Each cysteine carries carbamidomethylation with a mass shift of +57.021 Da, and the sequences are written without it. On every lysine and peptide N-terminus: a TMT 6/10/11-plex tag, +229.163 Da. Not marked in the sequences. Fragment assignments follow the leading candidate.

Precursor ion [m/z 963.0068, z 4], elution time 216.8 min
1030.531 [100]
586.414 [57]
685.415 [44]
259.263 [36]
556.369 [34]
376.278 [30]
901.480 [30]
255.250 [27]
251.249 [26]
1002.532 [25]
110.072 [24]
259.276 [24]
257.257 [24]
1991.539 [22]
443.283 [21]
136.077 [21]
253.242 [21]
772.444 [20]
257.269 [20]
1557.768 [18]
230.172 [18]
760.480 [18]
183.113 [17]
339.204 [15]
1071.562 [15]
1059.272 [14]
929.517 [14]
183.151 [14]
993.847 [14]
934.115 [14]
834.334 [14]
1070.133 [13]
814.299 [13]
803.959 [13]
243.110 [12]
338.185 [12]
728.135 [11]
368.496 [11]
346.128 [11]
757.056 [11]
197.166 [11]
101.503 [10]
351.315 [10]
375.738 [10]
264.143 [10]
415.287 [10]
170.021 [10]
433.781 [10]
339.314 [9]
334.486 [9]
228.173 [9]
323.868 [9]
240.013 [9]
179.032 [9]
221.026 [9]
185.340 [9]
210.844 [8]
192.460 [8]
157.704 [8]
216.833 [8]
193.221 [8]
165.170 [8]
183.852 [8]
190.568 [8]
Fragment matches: 376.278 [y1], 586.414 [y3], 760.480 [y5], 443.283 [b2], 556.369 [b3], 685.415 [b4], 772.444 [b5], 901.480 [b6], 1030.531 [b7], 415.287 [a2], 1002.532 [a7], 338.185 [internal SHL], 346.128 [internal ESE], 110.072 [immonium H], 136.077 [immonium Y], 230.172 [intact tag]
Sequence: NVLESEEVNQVGSYVWSHLTNLMETSSPLK
Estimated probability: 0.90
Not ruled out: nothing close
Intensity explained: 43%
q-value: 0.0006
Order not shown by the fragments: N1-V2, V8-T25, P28-L29

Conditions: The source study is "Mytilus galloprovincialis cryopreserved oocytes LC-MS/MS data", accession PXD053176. Sample organism: Mytilus galloprovincialis. Digestion: trypsin. Acquisition was done on LTQ Orbitrap Elite.